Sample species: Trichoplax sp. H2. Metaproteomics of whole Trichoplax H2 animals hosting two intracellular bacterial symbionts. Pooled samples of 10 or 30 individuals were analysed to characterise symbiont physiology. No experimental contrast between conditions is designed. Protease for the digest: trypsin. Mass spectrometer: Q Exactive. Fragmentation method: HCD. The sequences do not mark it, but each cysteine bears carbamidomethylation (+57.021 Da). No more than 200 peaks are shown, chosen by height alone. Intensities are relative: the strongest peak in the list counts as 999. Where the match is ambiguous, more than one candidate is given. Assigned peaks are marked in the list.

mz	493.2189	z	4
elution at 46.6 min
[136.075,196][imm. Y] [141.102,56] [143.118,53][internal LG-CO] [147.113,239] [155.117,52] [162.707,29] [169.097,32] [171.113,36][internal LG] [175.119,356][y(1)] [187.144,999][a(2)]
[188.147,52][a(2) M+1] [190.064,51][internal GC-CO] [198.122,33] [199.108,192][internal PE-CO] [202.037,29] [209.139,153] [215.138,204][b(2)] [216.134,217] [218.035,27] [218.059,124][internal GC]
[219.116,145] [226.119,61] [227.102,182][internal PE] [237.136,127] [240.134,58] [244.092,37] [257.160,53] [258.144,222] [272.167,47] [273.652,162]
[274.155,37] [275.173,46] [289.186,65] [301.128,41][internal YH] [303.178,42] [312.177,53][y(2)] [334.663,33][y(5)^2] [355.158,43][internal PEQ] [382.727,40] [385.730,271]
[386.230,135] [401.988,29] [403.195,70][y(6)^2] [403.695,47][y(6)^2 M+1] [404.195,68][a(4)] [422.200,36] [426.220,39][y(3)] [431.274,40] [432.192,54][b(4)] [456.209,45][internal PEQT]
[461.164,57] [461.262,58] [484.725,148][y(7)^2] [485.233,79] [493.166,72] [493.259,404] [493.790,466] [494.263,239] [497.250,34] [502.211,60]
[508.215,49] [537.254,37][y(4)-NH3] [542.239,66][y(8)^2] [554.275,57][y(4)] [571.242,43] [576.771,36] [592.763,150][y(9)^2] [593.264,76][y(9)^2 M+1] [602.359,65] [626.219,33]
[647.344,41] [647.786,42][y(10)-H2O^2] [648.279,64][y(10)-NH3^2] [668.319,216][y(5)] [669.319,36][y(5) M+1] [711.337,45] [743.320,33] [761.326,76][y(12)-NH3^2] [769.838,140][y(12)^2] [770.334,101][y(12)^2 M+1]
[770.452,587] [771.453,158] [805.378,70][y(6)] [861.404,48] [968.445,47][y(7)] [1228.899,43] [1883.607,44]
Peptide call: TLGCPEQTDYHNQNHR - 99%
Molecular formula: C80H120N28O29S; Monoisotopic mass: 1968.8497 Da; Explained intensity: 45%; Bonds covered: 11 of 15; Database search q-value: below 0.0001; Protein match: Metallo-beta-lactamase domain-containing protein (TRIADDRAFT_54858, B3RT69); Measured neutral mass: 1968.846 Da